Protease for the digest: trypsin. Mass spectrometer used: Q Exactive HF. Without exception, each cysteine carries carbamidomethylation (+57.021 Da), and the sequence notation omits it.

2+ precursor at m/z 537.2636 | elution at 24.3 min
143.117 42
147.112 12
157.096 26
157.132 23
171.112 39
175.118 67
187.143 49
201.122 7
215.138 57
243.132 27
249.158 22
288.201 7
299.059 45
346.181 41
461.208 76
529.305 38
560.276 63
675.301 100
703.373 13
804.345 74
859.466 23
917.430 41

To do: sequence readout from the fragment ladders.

With a charge of 2+, the precursor at m/z 537.2636 amounts to 1072.513 Da as a neutral molecule.

y ions in order from the C-terminus, measured from water plus a proton (19.018):
y1 175.118: +156.100 = R
y3 346.181: +171.063 = a gap consistent with G + N
y4 461.208: +115.027 = D
y5 560.276: +99.068 = V
y6 675.301: +115.025 = D
y7 804.345: +129.044 = E
y8 917.430: +113.085 = L/I
Gap from the last y ion to MH+: 156.09 = a gap consistent with R, or G + V

These singly charged ions give only part of the sequence: [gap 156.09]LEDVD[gap 171.063]R. Mass does not tell L from I, so L stands for either.

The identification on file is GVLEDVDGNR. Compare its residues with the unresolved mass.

156.09: GV, 156.090 by calculation
171.063: GN, 171.064 by calculation
Calculated mass 1072.515 Da; observed 1072.513 Da.

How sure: 99%
Marked peaks: 157.096 b2, 175.118 y1, 215.138 internal LE-CO, 243.132 internal LE, 346.181 y3, 461.208 y4, 560.276 y5, 675.301 y6, 804.345 y7, 917.430 y8